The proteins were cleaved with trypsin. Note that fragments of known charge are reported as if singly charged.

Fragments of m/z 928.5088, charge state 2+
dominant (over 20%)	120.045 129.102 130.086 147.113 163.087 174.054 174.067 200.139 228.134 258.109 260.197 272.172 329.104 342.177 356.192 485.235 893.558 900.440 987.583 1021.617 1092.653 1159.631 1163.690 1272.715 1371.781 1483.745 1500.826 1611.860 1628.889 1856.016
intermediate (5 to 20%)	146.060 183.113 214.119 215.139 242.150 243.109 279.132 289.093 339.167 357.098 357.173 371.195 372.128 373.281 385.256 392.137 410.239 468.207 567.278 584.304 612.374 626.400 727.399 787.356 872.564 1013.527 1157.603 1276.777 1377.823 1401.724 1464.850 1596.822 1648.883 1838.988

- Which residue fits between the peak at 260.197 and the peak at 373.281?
  The peaks are 113.084 apart, matching leucine or isoleucine (L/I) with residue mass 113.084.

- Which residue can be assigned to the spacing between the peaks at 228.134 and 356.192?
  Spacing 128.058 -> glutamine (Q), residue mass 128.059.

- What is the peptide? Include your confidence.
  {"NLQEVLGDDRLTEILK": "99%"}

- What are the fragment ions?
  a(2) at 200.139; y(11) at 1272.715; y(1) at 147.113; y(10) at 1159.631; b(4) at 485.235; y(2) at 260.197; internal-QE at 258.109; b(3) at 356.192; b(13) at 1483.745; y(1)-H2O at 129.102; prec at 1856.016; y(8) at 987.583; y(13) at 1500.826; b(2) at 228.134; y(1)-NH3 at 130.086; y(12) at 1371.781; y(14) at 1628.889; y(14)-NH3 at 1611.860; y(7) at 872.564; b(5) at 584.304; b(14) at 1596.822; b(3)-NH3 at 339.167; internal-LQE at 371.195; b(5)-NH3 at 567.278; internal-LQ at 242.150; b(4)-NH3 at 468.207; y(3) at 373.281; internal-LT at 215.139

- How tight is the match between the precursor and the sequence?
  Since the calculated m/z is 928.5098, the error works out to -1.1 ppm.

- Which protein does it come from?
  Tyrosine--tRNA ligase (LOC126913064, A0A2H1V1Y3, Spodoptera frugiperda), residues 14 to 29.

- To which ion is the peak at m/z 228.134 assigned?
  m/z 228.134 represents b(2), namely the first 2 residues (NL), charge 1+.

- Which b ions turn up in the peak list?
  b2, b3, b4, b5, b13 and b14.